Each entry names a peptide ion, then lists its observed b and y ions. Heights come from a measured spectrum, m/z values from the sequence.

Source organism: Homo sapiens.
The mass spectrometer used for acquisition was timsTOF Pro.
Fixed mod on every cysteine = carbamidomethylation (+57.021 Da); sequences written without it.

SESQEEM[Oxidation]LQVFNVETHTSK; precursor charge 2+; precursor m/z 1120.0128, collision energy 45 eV
702.342|100 [y6]  1177.504|100 [b10]  561.215|94 [b5]  472.251|90 [y4]  573.299|90 [y5]
915.453|84 [y8]  1161.590|75 [y10]  1666.726|75 [b14]  1062.521|72 [y9]  1289.648|72 [y11]
1402.733|57 [y12]  950.377|50 [b8]  1078.436|49 [b9]  1537.684|47 [b13]  690.258|31 [b6]
837.293|15 [b7]

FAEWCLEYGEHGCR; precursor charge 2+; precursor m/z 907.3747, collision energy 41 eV
715.294|100 [y6]  392.171|69 [y3]  694.265|45 [b5]  348.155|42 [b3]  878.357|34 [y7]
1007.400|34 [y8]  529.230|31 [y4]  1120.484|29 [y9]  335.150|28 [y2]  658.273|28 [y5]
219.113|24 [b2]  534.235|24 [b4]  1466.594|23 [y11]  1280.515|16 [y10]  936.392|14 [b7]
807.349|12 [b6]

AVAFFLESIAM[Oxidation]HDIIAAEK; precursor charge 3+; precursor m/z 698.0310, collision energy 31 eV
852.437|100 [y15²⁺]  961.490|85 [y17²⁺]  657.840|76 [y12²⁺]  925.971|59 [y16²⁺]  778.903|53 [y14²⁺]
389.218|51 [b4]  347.193|46 [y3]  614.324|45 [y11²⁺]  242.150|36 [b3]  276.155|35 [y2]
722.361|34 [y13²⁺]  418.230|33 [y4]  448.745|33 [y8²⁺]  536.287|32 [b5]  1114.556|30 [y10]
759.425|25 [y7]  557.782|24 [y10²⁺]  649.371|22 [b6]  644.398|22 [y6]  865.445|20 [b8]
1227.640|20 [y11]  896.484|17 [y8]  1443.715|16 [y13]  1043.519|15 [y9]  778.413|15 [b7]
531.314|11 [y5]

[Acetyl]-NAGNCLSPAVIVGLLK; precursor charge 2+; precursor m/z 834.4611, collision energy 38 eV
559.193|100 [b5]  399.162|87 [b4]  228.098|60 [b2]  996.645|55 [y10]  1109.729|52 [y11]
285.119|50 [b3]  430.302|45 [y4]  1139.551|45 [b11]  529.371|42 [y5]  672.277|41 [b6]
1269.760|39 [y12]  909.613|33 [y9]  642.455|32 [y6]  1026.467|18 [b10]  759.309|18 [b7]

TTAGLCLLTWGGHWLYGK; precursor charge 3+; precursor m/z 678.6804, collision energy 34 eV
917.463|100 [y8]  666.361|82 [y5]  715.883|69 [y12²⁺]  1204.590|60 [y10]  480.282|54 [y4]
602.799|52 [y10²⁺]  331.161|52 [b4]  659.341|49 [y11²⁺]  367.198|47 [y3]  1103.542|47 [y9]
830.444|46 [b8]  916.469|46 [y16²⁺]  803.420|39 [y6]  795.898|35 [y13²⁺]  880.951|31 [y15²⁺]
860.441|29 [y7]  204.134|22 [y2]  552.275|19 [y9²⁺]  717.360|19 [b7]  1317.674|8 [y11]

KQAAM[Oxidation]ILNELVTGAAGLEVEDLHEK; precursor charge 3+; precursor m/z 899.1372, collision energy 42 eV
508.266|100 [b9²⁺]  526.298|70 [y4]  764.414|62 [b15²⁺]  962.487|58 [y18²⁺]  620.314|55 [y11²⁺]
399.235|52 [b4]  564.808|51 [b10²⁺]  728.895|49 [b14²⁺]  998.479|48 [y8]  1168.584|44 [y10]
792.924|44 [b16²⁺]  734.868|42 [y14²⁺]  1527.820|41 [b15]  1367.680|38 [y13]  1468.728|37 [y14]
770.368|32 [y6]  1227.677|30 [b11]  1239.622|30 [y11]  840.944|29 [y16²⁺]  257.161|27 [b2]
1385.746|27 [b13]  784.402|25 [y15²⁺]  1111.563|21 [y9]  1275.149|21 [b24²⁺]  1075.571|20 [y20²⁺]
546.270|19 [b5]  886.482|19 [b8]  869.436|17 [y7]  1128.608|17 [b10]  772.439|16 [b7]
659.354|10 [b6]  1015.524|8 [b9]

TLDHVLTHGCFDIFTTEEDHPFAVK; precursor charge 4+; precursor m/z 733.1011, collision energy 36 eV
698.819|100 [b12²⁺]  755.361|71 [b13²⁺]  561.340|65 [y5]  637.307|56 [y11²⁺]  567.772|52 [b10²⁺]
824.896|52 [y14²⁺]  641.306|41 [b11²⁺]  330.166|39 [b3]  467.225|37 [b4]  459.246|36 [b8²⁺]
586.783|35 [y10²⁺]  1116.499|34 [b19²⁺]  487.756|34 [b9²⁺]  828.896|32 [b14²⁺]  215.139|31 [b2]
1182.552|30 [y20²⁺]  1232.086|29 [y21²⁺]  679.377|29 [b6]  994.465|28 [b17²⁺]  1172.558|28 [y10]
390.716|27 [b7²⁺]  879.419|27 [b15²⁺]  471.738|26 [y8²⁺]  536.259|26 [y9²⁺]  566.293|25 [b5]
698.398|23 [y6]  813.425|23 [y7]  1509.715|23 [b13]  780.425|23 [b7]  1185.029|23 [b20²⁺]
1006.957|22 [y17²⁺]  1273.606|22 [y11]  710.841|21 [y12²⁺]  942.468|21 [y8]  1071.510|21 [y9]
407.216|20 [y7²⁺]  974.505|19 [b9]  898.430|18 [y15²⁺]  317.218|17 [y3]  464.287|15 [y4]
917.484|12 [b8]  767.383|11 [y13²⁺]  1134.536|11 [b10]  1126.010|5 [y19²⁺]

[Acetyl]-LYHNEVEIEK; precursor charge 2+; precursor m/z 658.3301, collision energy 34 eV
997.495|100 [y8]  860.436|89 [y7]  276.155|88 [y2]  518.282|64 [y4]  456.224|59 [b3]
746.393|59 [y6]  699.310|55 [b5]  617.350|52 [y5]  570.267|51 [b4]  1040.505|50 [b8]
389.239|44 [y3]  319.165|42 [b2]  927.421|42 [b7]  1169.547|39 [b9]  1160.558|38 [y9]
798.378|8 [b6]

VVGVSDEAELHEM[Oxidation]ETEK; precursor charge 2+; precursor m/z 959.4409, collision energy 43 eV
256.166|100 [b3]  276.155|76 [y2]  919.383|63 [y7]  557.293|60 [b6]  442.266|58 [b5]
653.281|57 [y5]  1032.467|48 [y8]  757.373|46 [b8]  355.234|45 [b4]  1232.546|41 [y10]
506.246|31 [y4]  377.203|25 [y3]  686.336|15 [b7]  1265.601|14 [b12]  886.415|12 [b9]

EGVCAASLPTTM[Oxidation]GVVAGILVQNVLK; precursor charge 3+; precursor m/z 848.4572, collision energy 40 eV
813.519|100 [y7]  983.625|55 [y9]  473.308|47 [y4]  675.277|43 [b7]  700.435|39 [y6]
601.367|35 [y5]  788.361|34 [b8]  588.245|33 [b6]  935.048|30 [y18²⁺]  1049.601|28 [y21²⁺]
446.170|27 [b4]  577.369|27 [y11²⁺]  260.197|27 [y2]  517.208|27 [b5]  878.505|26 [y17²⁺]
1054.662|26 [y10]  359.265|24 [y3]  986.461|23 [b10]  1153.730|23 [y11]  885.413|22 [b9]
1291.566|16 [b13]  926.603|15 [y8]  1309.820|11 [y13]  1390.634|7 [b14]

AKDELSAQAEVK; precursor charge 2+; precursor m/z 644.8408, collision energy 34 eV
644.325|100 [b6]  375.224|89 [y3]  446.261|84 [y4]  246.181|66 [y2]  732.389|66 [y7]
715.362|61 [b7]  645.357|61 [y6]  843.421|56 [b8]  574.320|54 [y5]  444.209|52 [b4]
315.166|49 [b3]  914.458|39 [b9]  974.515|39 [y9]  557.293|38 [b5]  1089.542|30 [y10]
845.473|21 [y8]  1043.500|19 [b10]

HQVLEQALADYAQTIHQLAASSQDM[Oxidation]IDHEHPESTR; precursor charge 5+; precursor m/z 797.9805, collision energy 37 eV
735.378|100 [b6]  460.253|94 [b8²⁺]  496.731|89 [y8²⁺]  607.320|82 [b5]  589.294|59 [y5]
849.363|58 [y14²⁺]  806.416|55 [b7]  403.711|51 [b7²⁺]  368.193|49 [b6²⁺]  1084.487|48 [y19²⁺]
892.879|47 [y15²⁺]  478.277|45 [b4]  365.193|43 [b3]  726.353|43 [y6]  1066.050|41 [b19²⁺]
1020.458|36 [y18²⁺]  1153.017|35 [y20²⁺]  1209.559|35 [y21²⁺]  1441.162|34 [y25²⁺]  1105.564|34 [b10]
1260.083|32 [y22²⁺]  909.960|27 [b16²⁺]  363.199|25 [y3]  492.241|24 [y4]  266.125|18 [b2]
928.397|17 [y16²⁺]  1101.569|15 [b20²⁺]  276.167|14 [y2]  919.500|14 [b8]  990.537|14 [b9]
634.817|7 [b11²⁺]  855.396|7 [y7]  963.916|7 [y17²⁺]

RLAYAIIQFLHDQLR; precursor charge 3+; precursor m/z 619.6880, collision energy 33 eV
391.219|100 [y6²⁺]  781.432|81 [y6]  401.253|69 [b7²⁺]  575.330|64 [b5]  721.401|55 [b12²⁺]
334.677|51 [y5²⁺]  688.414|51 [b6]  668.347|45 [y5]  928.500|45 [y7]  801.498|44 [b7]
538.816|42 [b9²⁺]  504.293|41 [b4]  929.557|40 [b8]  1076.625|39 [b9]  528.783|35 [y8²⁺]
416.262|33 [y3]  785.430|33 [b13²⁺]  464.754|32 [y7²⁺]  677.385|32 [y11²⁺]  794.436|31 [y13²⁺]
531.289|28 [y4]  663.888|28 [b11²⁺]  1189.709|23 [b10]  341.230|20 [b3]  1169.643|15 [y9]
1056.558|7 [y8]